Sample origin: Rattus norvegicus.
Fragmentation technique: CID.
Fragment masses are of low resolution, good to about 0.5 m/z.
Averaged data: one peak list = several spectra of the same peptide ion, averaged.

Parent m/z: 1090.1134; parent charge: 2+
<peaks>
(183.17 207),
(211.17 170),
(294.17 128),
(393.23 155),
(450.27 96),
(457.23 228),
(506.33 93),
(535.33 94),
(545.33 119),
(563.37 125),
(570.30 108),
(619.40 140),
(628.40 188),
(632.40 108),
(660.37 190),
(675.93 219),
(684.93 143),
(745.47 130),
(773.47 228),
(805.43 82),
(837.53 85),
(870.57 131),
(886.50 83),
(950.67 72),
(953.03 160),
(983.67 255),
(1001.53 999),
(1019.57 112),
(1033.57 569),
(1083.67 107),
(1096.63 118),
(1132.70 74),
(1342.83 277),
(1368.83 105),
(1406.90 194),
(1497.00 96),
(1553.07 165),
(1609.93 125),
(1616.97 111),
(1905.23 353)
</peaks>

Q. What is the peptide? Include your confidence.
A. LPPGPTPLPIIGNTLQIYM[Oxidation]K, 99%

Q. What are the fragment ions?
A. a2 = 183.17, b2 = 211.17, y2 = 294.17, y3 = 457.23, a6 = 535.33, b6-H2O = 545.33, b6 = 563.37, y4 = 570.30, a7 = 632.40, b7 = 660.37, a8 = 745.47, b8 = 773.47, b9 = 870.57, b10 = 983.67, y19++ = 1033.57, y9 = 1083.67, b11 = 1096.63, b14 = 1368.83, y12 = 1406.90, b16 = 1609.93, y14 = 1616.97

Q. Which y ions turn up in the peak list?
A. y2, y3, y4, y9, y12, y14 and y19.

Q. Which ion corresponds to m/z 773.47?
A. It is b8 at m/z 773.47: the first 8 residues (LPPGPTPL), charge 1+.

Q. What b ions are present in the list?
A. b2, b6, b7, b8, b9, b10, b11, b14 and b16.